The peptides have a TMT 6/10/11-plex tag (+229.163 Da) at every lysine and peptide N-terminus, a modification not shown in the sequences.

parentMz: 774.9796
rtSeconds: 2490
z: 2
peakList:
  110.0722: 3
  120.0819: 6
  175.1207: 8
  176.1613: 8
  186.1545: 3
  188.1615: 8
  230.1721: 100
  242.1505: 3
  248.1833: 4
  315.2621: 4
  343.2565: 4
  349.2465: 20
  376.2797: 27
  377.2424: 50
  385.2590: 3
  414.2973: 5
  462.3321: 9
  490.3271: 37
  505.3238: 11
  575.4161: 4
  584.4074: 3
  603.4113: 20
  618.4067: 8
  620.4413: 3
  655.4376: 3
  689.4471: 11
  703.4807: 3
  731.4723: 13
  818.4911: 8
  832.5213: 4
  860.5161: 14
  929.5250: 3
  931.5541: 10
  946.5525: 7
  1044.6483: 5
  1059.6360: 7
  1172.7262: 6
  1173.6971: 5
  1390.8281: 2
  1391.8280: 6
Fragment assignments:
- 120.0819: F immonium
- 230.1721: intact tag
- 242.1505: int LQ
- 349.2465: a1
- 376.2797: y1
- 377.2424: b1
- 462.3321: a2
- 490.3271: b2
- 505.3238: y2
- 575.4161: a3
- 603.4113: b3
- 618.4067: y3
- 689.4471: y4
- 703.4807: a4
- 731.4723: b4
- 818.4911: y5
- 832.5213: a5
- 860.5161: b5
- 929.5250: y6-NH3
- 931.5541: b6
- 946.5525: y6
- 1044.6483: b7
- 1059.6360: y7
- 1172.7262: y8
Candidate sequences:
- FLLQEALEK | 0.99
Mods: only the fixed ones; Elemental formula: C67[13C]8H123N13[15N]2O19; Theoretical neutral mass: 1547.9329 Da; Precursor mass error: +7.6 ppm; Bonds covered: 8 of 8; Neutral mass: 1547.945 Da; Order not fixed by the main ion series: none

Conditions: Proteins were proteolysed with trypsin. Fragmentation was done with HCD.